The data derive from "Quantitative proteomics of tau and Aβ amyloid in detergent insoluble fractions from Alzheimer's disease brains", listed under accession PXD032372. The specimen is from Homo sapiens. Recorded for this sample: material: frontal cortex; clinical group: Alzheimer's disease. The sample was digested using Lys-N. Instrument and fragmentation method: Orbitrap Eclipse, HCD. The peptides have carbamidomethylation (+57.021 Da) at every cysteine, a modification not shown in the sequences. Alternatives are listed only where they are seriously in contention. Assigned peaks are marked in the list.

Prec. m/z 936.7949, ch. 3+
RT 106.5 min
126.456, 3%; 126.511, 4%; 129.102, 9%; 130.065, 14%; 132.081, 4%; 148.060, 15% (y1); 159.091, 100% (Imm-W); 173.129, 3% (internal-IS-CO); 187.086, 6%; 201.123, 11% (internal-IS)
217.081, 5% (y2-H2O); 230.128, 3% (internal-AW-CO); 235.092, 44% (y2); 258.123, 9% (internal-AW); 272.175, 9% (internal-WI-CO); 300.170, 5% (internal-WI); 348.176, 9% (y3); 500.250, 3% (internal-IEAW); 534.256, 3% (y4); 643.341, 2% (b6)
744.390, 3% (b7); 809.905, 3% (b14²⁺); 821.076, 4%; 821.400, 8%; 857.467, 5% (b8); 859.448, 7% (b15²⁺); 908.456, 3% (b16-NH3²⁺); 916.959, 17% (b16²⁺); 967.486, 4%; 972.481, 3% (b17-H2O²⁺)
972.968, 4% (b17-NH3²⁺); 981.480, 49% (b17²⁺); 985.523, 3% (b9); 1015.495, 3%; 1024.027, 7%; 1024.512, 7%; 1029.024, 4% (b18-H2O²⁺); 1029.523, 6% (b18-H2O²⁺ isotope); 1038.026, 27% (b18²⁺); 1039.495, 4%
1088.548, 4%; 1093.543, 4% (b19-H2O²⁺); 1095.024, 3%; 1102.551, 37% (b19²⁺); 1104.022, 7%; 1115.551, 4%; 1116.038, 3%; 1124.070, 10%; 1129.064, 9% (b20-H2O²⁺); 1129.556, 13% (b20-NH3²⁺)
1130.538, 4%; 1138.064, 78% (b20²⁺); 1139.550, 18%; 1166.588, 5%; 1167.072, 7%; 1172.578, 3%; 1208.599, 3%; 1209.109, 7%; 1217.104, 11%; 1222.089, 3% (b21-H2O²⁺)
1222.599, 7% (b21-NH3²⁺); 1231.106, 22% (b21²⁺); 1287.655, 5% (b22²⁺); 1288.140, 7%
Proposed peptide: KLGESQTLQQFSRDVDEIEAWISE, probability 0.99
Calculated mass: 2807.3614 Da | Bonds covered: 14 of 23 | Taxon: Homo sapiens